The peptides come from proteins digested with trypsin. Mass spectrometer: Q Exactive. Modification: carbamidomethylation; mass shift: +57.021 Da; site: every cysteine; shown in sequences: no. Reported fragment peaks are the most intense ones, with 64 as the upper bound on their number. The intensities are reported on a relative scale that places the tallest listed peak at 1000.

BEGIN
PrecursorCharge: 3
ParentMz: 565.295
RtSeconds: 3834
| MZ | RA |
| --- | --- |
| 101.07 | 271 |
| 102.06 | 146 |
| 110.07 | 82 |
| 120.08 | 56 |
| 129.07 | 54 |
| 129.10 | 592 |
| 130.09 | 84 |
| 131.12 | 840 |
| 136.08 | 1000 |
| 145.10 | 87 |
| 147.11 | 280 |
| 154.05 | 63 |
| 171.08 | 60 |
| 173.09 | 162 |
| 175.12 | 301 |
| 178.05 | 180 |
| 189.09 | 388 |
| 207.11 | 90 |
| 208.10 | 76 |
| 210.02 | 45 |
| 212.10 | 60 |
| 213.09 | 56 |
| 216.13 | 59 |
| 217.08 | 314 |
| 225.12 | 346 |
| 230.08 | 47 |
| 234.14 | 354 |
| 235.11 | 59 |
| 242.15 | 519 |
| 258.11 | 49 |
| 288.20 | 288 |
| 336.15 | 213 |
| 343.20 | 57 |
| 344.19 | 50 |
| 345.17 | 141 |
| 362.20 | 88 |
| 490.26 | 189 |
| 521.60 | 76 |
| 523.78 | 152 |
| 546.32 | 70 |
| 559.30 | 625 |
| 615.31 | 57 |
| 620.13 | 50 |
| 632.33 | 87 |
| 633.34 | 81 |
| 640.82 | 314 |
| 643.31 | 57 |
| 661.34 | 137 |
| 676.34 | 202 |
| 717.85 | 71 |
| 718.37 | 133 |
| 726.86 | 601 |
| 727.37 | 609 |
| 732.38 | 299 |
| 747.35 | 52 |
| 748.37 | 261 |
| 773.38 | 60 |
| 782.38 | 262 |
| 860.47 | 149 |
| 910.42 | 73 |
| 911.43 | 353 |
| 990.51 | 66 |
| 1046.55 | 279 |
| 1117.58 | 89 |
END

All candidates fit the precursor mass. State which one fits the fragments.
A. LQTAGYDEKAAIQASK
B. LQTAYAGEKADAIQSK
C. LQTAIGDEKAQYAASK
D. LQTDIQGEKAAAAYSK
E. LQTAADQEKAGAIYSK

B - LQTAYAGEKADAIQSK.

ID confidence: 0.99
Assigned peaks: 101.07 is imm Q, 102.06 is imm E, 129.07 is internal AG, 129.10 is y1-H2O, 130.09 is y1-NH3, 136.08 is imm Y, 147.11 is y1, 173.09 is y3-NH3^2, 207.11 is internal AY-CO, 216.13 is y2-H2O, 225.12 is b2-NH3, 234.14 is y2, 235.11 is internal AY, 242.15 is b2, 258.11 is internal AGE, 336.15 is internal TAY, 343.20 is b3, 344.19 is y3-H2O, 345.17 is y3-NH3, 362.20 is y3, 523.78 is y10^2, 546.32 is y5, 559.30 is y11^2, 640.82 is y12^2, 661.34 is y6, 676.34 is y13^2, 717.85 is y14-H2O^2, 726.86 is y14^2, 727.37 is y14^2+i, 732.38 is y7, 782.38 is y15-NH3^2, 860.47 is y8, 1046.55 is y10, 1117.58 is y11